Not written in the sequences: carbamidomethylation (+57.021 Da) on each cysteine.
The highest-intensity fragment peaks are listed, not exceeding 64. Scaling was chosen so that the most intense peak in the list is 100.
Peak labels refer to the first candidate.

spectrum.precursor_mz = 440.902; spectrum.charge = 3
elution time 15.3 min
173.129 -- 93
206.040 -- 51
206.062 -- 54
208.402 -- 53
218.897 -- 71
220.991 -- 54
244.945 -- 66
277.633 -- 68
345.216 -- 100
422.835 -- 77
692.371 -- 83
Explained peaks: 345.22 is y3, 692.37 is y6
Candidate sequences: {"VSKDAQLSM[Oxidation]PTK": 0.60, "anything else": 0.40}
Observed mass: 1319.684 Da

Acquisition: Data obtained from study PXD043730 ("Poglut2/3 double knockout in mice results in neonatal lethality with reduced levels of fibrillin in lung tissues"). Sample organism: Mus musculus. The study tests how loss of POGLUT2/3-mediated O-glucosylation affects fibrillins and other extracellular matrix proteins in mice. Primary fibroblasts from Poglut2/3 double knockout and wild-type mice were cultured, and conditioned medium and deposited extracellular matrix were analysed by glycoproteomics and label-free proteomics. The peptides result from digestion with trypsin. Fragmentation by HCD; spectra measured on Q Exactive.